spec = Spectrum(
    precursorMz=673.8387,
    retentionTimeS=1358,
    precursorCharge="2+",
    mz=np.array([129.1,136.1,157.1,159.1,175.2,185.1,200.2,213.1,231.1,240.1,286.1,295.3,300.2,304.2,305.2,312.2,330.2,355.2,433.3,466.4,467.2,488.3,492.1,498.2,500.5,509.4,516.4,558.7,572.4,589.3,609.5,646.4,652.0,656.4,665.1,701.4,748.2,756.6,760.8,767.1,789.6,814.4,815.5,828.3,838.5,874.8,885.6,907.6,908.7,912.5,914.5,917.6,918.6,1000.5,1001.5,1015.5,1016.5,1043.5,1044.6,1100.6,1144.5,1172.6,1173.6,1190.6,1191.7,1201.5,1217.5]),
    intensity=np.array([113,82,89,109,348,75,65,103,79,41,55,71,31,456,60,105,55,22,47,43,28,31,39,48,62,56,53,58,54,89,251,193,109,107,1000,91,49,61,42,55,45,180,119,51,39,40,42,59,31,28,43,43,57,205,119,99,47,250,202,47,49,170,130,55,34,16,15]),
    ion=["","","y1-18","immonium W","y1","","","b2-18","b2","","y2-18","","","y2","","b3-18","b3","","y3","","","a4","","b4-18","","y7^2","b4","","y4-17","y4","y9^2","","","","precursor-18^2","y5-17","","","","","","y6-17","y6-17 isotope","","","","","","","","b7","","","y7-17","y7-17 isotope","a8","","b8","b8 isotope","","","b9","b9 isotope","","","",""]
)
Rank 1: ETVWLEREER [0.99]
Formula: C58H91N17O20 | Monoisotopic mass: 1345.6626 Da | Error: +0.2 ppm | Bonds covered: 8 of 9 | Neutral mass: 1345.663 Da | Order not fixed by the main ion series: L5-E6

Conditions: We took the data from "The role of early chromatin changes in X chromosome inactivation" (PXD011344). The analysed material came from Mus musculus. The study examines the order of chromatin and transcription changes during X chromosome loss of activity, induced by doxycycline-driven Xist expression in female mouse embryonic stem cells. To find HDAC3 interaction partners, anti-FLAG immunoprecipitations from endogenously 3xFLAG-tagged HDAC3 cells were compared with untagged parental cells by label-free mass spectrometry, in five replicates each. Experimental condition: strain: TX1072 female embryonic stem cell line or derived clone; material: embryonic stem cell nuclear extract; extract: anti-FLAG immunoprecipitation, on-bead digest. The protease here was trypsin. Instrument used: Orbitrap Fusion. Fragmentation used: HCD. Fragment masses are of low resolution, good to about 0.5 m/z.